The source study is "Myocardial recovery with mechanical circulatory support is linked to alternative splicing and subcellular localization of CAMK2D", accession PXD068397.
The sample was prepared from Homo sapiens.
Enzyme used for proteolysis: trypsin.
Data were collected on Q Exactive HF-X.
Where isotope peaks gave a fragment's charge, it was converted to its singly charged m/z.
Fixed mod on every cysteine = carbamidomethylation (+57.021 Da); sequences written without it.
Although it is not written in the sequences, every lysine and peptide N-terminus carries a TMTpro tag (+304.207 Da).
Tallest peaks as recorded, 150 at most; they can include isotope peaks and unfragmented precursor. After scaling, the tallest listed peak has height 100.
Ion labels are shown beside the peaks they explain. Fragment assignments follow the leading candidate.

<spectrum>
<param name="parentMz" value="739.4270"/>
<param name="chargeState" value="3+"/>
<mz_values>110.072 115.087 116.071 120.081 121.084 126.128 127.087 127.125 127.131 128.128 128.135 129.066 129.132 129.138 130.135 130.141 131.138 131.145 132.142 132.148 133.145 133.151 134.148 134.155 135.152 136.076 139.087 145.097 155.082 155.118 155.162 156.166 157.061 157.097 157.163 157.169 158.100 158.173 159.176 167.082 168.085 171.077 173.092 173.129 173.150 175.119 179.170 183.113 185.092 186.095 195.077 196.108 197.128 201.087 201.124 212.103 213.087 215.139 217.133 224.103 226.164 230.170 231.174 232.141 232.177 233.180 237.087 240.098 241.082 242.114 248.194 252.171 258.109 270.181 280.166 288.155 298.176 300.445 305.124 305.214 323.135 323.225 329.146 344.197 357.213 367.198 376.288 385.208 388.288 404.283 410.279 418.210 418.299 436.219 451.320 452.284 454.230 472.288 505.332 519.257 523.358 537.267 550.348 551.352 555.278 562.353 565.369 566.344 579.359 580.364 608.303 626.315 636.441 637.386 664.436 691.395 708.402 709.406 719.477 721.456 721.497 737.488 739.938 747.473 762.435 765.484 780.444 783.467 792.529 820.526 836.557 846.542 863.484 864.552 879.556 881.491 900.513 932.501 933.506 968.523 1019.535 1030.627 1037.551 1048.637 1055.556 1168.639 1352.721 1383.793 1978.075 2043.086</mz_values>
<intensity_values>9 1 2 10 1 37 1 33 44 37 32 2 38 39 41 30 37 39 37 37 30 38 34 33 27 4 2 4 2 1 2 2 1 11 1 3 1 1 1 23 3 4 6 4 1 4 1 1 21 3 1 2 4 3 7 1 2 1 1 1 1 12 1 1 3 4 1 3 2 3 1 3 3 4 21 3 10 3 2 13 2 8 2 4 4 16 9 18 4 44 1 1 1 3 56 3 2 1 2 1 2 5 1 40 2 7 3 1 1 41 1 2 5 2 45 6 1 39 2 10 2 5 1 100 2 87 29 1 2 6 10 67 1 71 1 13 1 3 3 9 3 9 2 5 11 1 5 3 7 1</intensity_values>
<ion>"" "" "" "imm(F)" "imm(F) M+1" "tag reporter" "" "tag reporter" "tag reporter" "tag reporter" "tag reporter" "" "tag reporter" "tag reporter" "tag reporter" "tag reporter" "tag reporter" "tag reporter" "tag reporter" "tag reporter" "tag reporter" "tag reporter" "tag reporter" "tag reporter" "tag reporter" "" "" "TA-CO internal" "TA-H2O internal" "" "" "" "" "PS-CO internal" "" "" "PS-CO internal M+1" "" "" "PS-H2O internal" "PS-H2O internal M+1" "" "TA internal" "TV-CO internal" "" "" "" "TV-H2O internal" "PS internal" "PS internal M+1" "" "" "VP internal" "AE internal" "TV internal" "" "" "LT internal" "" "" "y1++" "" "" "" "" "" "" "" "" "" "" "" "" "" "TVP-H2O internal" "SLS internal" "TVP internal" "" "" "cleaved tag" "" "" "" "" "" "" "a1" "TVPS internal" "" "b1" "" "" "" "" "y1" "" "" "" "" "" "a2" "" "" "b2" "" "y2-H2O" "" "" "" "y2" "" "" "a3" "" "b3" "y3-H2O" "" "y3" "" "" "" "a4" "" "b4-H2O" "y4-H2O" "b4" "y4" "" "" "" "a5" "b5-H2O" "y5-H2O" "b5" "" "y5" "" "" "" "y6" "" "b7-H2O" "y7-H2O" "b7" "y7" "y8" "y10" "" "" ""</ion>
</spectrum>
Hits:
* VFLTVPSLSSTAEEK [almost certain, 99%]
Elemental formula: C88[13C]14H168N18[15N]4O31
From protein: Laminin subunit alpha-4 (LAMA4, Q16363)
Residues whose order the peaks leave open: P6-S7